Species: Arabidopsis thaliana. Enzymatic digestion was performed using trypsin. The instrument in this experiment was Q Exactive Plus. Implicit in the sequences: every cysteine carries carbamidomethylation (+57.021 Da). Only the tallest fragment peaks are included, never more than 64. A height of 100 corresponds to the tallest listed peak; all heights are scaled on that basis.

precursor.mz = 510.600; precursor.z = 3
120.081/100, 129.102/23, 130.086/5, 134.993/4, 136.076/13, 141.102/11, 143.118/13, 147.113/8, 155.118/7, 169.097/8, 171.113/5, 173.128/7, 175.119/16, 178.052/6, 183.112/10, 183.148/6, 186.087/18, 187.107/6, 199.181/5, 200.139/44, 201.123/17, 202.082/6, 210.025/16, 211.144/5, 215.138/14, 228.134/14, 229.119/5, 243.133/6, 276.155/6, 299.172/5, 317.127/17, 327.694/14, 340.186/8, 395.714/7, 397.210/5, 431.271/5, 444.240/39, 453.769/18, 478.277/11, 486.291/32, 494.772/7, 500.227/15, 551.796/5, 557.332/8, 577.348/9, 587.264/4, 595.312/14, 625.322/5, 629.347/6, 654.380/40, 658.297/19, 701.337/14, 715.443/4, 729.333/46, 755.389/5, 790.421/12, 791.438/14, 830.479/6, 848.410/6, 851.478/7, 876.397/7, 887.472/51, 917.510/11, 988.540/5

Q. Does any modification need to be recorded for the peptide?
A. None to report.

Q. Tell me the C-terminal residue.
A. R, arginine.

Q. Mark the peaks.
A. F immonium at 120.08; y1 at 175.12; a2 at 200.14; b2 at 228.13; b3 at 299.17; int ANM at 317.13; y6++ at 395.71; y3 at 431.27; y7++ at 444.24; y6 at 790.42; y7 at 887.47

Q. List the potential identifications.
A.
1. NIANMVPPFDQKR (prob. 99%)

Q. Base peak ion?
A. m/z 120.081 = F immonium; the immonium ion of phenylalanine.

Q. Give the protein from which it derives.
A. Beta carbonic anhydrase 4 (BCA4, Q94CE4), residues 132 to 144; it is shared, with other genes numbering 2.

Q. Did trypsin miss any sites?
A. 1, on the C-terminal side of K12.